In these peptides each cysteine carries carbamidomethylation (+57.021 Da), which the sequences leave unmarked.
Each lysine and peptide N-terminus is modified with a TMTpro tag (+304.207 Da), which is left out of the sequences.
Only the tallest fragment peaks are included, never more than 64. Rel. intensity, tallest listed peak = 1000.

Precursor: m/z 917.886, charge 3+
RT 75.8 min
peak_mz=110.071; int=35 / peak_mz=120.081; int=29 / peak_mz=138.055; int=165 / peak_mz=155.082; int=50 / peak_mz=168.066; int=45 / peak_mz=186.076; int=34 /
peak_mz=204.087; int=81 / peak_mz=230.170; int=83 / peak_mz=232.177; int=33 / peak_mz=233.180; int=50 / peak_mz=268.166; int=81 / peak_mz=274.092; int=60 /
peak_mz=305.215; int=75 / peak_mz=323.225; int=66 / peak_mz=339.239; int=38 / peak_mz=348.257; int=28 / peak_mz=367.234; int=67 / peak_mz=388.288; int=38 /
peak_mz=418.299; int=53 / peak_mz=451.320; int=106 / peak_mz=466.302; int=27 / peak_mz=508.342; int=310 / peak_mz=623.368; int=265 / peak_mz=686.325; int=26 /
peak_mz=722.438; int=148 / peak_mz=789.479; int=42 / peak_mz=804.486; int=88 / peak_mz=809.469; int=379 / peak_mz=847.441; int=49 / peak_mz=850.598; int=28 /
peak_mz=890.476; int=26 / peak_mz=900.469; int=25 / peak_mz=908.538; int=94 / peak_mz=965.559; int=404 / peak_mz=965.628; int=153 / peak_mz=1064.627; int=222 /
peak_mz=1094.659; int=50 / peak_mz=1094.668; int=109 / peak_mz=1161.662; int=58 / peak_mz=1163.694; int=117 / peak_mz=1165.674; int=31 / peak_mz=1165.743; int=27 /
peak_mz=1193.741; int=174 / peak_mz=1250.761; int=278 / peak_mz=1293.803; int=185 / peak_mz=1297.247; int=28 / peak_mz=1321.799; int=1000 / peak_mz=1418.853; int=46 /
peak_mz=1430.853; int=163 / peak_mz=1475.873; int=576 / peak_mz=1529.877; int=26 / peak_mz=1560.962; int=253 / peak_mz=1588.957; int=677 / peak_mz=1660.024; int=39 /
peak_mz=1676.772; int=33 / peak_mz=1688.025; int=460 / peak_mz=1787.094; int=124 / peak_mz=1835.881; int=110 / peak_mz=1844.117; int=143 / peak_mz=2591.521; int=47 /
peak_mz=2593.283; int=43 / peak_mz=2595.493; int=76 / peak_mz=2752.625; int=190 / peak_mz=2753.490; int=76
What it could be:
- IKDEVGAPGIVVGVSVDGK (confidence 0.99)
Chemical formula: C105[13C]21H214N24[15N]6O36; Share of listed intensity explained: 79%; Backbone bonds with an ion: 18 of 18; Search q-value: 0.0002; Measured neutral mass: 2750.636 Da; Order taken from the database: none
Annotated peaks: 451.320 is y1, 508.342 is y2, 623.368 is y3, 722.438 is y4, 809.469 is y5, 908.538 is y6, 965.559 is y7, 1064.627 is y8, 1163.694 is y9, 1430.853 is y12, 418.299 is b1, 850.598 is b2, 965.628 is b3, 1094.668 is b4, 1193.741 is b5, 1250.761 is b6, 1321.799 is b7, 1418.853 is b8, 1475.873 is b9, 1588.957 is b10, 1688.025 is b11, 1787.094 is b12, 1844.117 is b13, 1165.743 is a5, 1293.803 is a7, 1560.962 is a10, 1660.024 is a11, 155.082 is PG internal, 268.166 is PGI internal, 367.234 is PGIV internal, 466.302 is PGIVV internal, 305.215 is tag ion

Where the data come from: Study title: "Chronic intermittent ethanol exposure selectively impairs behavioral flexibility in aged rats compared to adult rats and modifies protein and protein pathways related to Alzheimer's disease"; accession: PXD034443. Sampled organism(s): Rattus norvegicus. Sample details: material: hippocampus; time: aged (70 weeks old at start); tmt mix: ethanol gavage and water gavage rats; fraction: 7. Enzymatic digestion was performed using trypsin. Acquired on Q Exactive HF.